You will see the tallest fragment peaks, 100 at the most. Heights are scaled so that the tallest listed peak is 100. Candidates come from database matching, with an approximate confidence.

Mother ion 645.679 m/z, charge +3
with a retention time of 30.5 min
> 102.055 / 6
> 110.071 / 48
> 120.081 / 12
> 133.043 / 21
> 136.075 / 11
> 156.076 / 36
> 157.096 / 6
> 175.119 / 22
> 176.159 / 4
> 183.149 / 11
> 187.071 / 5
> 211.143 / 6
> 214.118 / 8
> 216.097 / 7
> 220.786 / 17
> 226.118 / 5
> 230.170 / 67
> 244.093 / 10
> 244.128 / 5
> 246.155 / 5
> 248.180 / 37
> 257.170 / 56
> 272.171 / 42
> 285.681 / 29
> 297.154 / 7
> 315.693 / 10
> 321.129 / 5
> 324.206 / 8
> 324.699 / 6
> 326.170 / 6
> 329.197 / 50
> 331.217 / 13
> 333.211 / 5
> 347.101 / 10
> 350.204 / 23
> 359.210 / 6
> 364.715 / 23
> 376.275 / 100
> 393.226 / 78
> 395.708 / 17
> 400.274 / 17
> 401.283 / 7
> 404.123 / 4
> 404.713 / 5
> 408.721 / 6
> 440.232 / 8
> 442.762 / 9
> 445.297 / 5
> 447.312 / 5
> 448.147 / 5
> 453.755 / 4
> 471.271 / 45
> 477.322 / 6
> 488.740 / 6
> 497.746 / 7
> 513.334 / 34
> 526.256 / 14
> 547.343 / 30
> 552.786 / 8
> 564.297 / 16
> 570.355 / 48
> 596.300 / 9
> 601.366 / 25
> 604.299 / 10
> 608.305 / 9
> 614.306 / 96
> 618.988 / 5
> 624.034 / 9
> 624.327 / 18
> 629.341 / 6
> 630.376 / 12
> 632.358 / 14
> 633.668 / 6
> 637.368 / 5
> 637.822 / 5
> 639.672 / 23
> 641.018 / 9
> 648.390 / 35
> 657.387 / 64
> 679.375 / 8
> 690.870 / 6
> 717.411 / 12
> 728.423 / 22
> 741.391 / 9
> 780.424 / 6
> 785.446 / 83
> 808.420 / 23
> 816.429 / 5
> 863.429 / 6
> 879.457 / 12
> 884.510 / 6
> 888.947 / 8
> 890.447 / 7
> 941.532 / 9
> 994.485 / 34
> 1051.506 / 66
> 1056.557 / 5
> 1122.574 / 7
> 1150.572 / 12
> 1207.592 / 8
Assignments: {"376.28": "y1", "513.33": "y2", "257.17": "y2²⁺", "570.36": "y3", "285.68": "y3²⁺", "657.39": "y4", "329.20": "y4²⁺", "728.42": "y5", "364.72": "y5²⁺", "785.45": "y6", "393.23": "y6²⁺", "884.51": "y7", "442.76": "y7²⁺", "941.53": "y8", "471.27": "y8²⁺", "1056.56": "y9", "564.30": "y10²⁺", "400.27": "b2", "547.34": "b3", "648.39": "b4", "808.42": "b5", "879.46": "b6", "994.49": "b7", "1051.51": "b8", "1150.57": "b9", "1207.59": "b10", "630.38": "b4-H2O", "780.42": "a5", "1122.57": "a9", "639.67": "prec-H2O³⁺", "157.10": "int. GV", "187.07": "int. AD", "214.12": "int. GVG", "216.10": "int. GAS", "244.09": "int. ADG", "347.10": "int. C[Carbamidomethyl]AD", "404.12": "int. C[Carbamidomethyl]ADG", "448.15": "int. TC[Carbamidomethyl]AD", "110.07": "H immonium", "120.08": "F immonium", "133.04": "C(cam) immonium", "230.17": "tag ion"}
Match: [TMT6plex]-GLFTC[Carbamidomethyl]ADGVGASGHK[TMT6plex] (almost certain, 99%)
PTMs: a TMT 6/10/11-plex tag on the N-terminus, carbamidomethylation on C5 and a TMT 6/10/11-plex tag on K15 | Monoisotopic mass: 1934.0086 Da | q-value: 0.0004 | Protein match: Adenylyl-sulfate reductase subunit alpha (DQK91_00230, A0A6P1ZPA3) | Species: Oceanidesulfovibrio marinus

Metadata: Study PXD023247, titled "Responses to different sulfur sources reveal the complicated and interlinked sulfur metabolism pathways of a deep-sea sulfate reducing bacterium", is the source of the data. The sample analysed here came from Oceanidesulfovibrio marinus. Recorded for this sample: run type: fraction series; strain: CS1; material: cells. Digest: trypsin. MS/MS on Q Exactive Plus, fragmentation by HCD.